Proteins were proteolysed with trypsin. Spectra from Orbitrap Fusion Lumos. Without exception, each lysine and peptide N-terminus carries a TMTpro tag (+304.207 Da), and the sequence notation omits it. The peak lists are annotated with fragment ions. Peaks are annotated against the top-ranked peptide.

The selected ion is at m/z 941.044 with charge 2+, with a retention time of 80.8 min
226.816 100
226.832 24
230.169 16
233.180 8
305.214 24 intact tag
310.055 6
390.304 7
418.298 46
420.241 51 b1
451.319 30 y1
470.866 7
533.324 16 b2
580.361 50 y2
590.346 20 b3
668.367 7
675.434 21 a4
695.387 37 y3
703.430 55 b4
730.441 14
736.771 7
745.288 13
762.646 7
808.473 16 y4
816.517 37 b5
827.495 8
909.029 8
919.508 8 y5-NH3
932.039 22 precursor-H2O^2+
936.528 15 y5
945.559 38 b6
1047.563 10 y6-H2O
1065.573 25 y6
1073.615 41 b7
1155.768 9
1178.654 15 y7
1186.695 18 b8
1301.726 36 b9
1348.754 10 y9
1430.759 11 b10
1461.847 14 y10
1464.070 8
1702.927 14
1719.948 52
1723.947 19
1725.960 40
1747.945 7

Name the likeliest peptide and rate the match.
#1 DLGLIEQIDEK (confident, 99%)

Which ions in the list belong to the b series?
b1, b2, b3, b4, b5, b6, b7, b8, b9 and b10.

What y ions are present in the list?
y1, y2, y3, y4, y5, y6, y7, y9 and y10.

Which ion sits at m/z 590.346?
m/z 590.346 is identified as b3, representing the first 3 residues (DLG), charge 1+.